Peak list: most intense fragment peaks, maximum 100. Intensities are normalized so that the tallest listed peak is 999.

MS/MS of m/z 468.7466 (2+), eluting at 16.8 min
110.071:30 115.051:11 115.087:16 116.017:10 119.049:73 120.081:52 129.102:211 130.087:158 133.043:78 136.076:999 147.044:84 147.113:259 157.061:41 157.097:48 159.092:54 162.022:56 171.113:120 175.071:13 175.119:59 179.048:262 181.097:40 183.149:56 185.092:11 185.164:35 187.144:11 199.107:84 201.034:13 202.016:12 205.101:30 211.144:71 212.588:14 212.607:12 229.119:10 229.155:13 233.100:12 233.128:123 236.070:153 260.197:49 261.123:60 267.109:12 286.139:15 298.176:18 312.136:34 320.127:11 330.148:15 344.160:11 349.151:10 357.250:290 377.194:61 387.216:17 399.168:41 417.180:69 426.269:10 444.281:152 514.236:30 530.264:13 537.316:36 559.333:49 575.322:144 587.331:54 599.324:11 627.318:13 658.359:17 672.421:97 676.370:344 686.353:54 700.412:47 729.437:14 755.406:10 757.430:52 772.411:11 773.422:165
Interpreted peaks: 147.113 (y1) | 260.197 (y2) | 357.250 (y3) | 444.281 (y4) | 575.322 (y5) | 676.370 (y6) | 773.422 (y7) | 387.216 (y7²⁺) | 261.123 (b2) | 129.102 (y1-H2O) | 130.087 (y1-NH3) | 426.269 (y4-H2O) | 658.359 (y6-H2O) | 755.406 (y7-H2O) | 344.160 (b3-H2O) | 233.128 (a2) | 157.097 (internal SP-CO) | 171.113 (internal PT-CO) | 181.097 (internal PT-H2O) | 183.149 (internal PL-CO) | 185.092 (internal SP) | 199.107 (internal PT) | 211.144 (internal PL) | 298.176 (internal SPL) | 312.136 (internal PTM-H2O) | 320.127 (internal TMS) | 330.148 (internal PTM) | 417.180 (internal PTMS) | 514.236 (internal PTMSP) | 627.318 (internal PTMSPL) | 136.076 (imm Y)
Possible peptides:
1. YPTMSPLK | very strong, 99%
Mods: none | Molecular formula: C43H69N9O12S | Precursor neutral mass: 935.479 Da

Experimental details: The protease used was trypsin. The instrument in this experiment was Q Exactive.